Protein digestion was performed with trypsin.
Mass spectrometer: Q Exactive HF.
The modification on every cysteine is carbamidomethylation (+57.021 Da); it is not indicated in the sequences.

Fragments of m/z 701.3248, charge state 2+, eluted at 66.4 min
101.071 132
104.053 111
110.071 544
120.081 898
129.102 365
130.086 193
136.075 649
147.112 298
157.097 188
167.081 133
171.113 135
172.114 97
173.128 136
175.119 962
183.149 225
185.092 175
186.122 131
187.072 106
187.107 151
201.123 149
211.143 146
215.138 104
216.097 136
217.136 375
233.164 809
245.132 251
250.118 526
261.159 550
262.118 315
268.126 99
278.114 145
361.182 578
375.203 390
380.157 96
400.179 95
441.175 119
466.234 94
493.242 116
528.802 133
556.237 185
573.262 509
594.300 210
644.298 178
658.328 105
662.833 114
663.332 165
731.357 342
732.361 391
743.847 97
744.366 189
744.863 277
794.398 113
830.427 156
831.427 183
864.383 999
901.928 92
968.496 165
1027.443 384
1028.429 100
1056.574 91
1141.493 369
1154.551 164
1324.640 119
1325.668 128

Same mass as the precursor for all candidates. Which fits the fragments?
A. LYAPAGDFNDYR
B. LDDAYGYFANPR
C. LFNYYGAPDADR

Answer: C

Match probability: 99%
Fragment ions:
m/z 120.081: imm F
m/z 136.075: imm Y
m/z 175.119: y1
m/z 187.072: internal DA
m/z 233.164: a2
m/z 250.118: internal NY-CO
m/z 261.159: b2
m/z 262.118: internal FN
m/z 278.114: internal NY
m/z 361.182: y3
m/z 375.203: b3
m/z 441.175: internal NYY
m/z 556.237: y5-NH3
m/z 573.262: y5
m/z 644.298: y6
m/z 864.383: y8
m/z 1027.443: y9
m/z 1141.493: y10